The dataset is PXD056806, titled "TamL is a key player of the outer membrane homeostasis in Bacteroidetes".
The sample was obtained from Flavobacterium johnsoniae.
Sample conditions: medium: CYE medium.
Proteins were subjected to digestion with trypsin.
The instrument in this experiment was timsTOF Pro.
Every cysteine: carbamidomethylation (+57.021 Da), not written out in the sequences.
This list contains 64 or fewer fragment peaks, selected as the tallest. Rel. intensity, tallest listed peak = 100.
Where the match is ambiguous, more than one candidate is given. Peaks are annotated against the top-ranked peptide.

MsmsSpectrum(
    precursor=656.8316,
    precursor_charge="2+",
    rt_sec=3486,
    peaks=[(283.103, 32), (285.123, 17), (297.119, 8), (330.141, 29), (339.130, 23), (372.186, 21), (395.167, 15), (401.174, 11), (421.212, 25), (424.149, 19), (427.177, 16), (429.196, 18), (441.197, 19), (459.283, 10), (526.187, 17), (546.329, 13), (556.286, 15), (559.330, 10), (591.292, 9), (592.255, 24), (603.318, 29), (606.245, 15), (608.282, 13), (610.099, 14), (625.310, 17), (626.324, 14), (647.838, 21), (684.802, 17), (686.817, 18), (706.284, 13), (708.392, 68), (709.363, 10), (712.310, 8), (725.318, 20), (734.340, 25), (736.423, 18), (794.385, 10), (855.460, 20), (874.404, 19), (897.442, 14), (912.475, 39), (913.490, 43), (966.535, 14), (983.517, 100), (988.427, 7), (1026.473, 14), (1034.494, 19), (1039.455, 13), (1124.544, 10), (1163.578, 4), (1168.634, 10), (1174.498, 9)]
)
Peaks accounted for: y6 = 708.392, y7 = 855.460, y8 = 912.475, y9 = 983.517, y10 2+ = 556.286, b3 = 330.141, b4 = 401.174, y11-NH3 2+ = 591.292
Peptide: NSQAGFYDGIIK, 0.45; NSQAGFYDGILK, 0.45